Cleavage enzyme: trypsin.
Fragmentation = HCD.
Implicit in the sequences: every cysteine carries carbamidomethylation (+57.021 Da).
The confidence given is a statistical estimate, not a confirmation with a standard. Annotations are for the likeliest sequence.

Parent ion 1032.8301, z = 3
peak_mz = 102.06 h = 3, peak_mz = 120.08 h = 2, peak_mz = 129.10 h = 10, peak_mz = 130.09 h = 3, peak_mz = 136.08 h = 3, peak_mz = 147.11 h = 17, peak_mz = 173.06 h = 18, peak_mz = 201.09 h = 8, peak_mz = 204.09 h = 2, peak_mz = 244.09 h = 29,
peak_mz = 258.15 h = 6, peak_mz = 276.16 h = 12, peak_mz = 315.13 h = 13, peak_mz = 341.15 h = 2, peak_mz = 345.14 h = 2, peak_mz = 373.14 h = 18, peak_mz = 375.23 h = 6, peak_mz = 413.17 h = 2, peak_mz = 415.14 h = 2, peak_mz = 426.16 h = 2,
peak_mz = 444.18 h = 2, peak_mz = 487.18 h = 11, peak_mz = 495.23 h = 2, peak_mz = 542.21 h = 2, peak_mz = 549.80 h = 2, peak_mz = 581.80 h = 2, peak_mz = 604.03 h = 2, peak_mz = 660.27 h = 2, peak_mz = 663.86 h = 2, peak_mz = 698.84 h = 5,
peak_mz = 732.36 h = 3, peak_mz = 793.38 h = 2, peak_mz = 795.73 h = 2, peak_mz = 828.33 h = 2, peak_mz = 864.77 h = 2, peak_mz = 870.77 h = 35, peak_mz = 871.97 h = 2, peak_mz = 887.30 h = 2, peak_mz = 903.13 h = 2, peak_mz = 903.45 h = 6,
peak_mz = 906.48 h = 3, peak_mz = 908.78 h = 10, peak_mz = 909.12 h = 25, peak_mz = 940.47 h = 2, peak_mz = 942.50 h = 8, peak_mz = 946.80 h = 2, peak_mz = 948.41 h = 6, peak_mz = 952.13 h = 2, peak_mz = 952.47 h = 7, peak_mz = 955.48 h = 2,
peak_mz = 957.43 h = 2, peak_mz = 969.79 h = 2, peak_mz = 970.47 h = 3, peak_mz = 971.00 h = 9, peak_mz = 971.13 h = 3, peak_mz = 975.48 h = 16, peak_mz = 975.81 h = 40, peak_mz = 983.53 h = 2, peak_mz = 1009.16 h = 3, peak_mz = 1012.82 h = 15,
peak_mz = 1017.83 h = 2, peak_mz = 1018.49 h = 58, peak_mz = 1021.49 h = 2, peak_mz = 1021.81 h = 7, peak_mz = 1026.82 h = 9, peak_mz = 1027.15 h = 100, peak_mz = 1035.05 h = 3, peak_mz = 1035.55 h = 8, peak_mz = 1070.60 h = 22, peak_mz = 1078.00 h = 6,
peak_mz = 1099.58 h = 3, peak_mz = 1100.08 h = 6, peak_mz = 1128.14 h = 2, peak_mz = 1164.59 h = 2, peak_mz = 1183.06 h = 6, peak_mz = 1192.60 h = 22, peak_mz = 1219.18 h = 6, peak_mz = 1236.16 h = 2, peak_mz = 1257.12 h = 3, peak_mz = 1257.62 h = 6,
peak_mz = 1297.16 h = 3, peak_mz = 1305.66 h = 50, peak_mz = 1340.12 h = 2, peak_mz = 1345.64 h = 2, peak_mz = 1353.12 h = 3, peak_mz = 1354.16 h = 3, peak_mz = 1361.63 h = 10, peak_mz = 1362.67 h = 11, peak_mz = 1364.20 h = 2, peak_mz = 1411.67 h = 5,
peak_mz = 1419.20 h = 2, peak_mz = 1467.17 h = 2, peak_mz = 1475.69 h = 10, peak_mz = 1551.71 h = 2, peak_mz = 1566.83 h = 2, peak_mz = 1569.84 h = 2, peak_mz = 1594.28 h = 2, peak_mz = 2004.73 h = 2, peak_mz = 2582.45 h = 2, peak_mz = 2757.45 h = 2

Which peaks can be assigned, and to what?
102.06 immonium E, 129.10 y1-H2O+, 130.09 y1-NH3+, 147.11 y1+, 173.06 b1+, 201.09 internal-AE, 244.09 b2+, 258.15 y2-H2O+, 276.16 y2+, 315.13 internal-AEN, 341.15 internal-ENP, 345.14 a3+, 373.14 b3+, 375.23 y3+, 413.17 internal-PEGE, 487.18 b4+, 542.21 internal-PEGEE, 549.80 y9++, 663.86 y11++, 732.36 y6+, 906.48 y16++, 908.78 y24+++, 909.12 y24+++ isotope, 942.50 y8+, 971.00 y17++, 975.48 y26+++, 975.81 y26+++ isotope, 1026.82 p-H2O+++, 1027.15 p-NH3+++, 1035.05 y18++, 1035.55 y18++ isotope, 1078.00 b19++, 1099.58 y19++, 1100.08 y19++ isotope, 1183.06 b21++, 1192.60 y21++, 1257.12 y22++, 1257.62 y22++ isotope, 1305.66 y23++, 1353.12 b24-NH3++, 1354.16 y24-NH3++, 1361.63 b24++, 1362.67 y24++, 1467.17 b26-NH3++, 1475.69 b26++

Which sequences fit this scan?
{"[+43.0058]-EAENPEGEEKEAATLEVERPLPMEVEK": 0.99}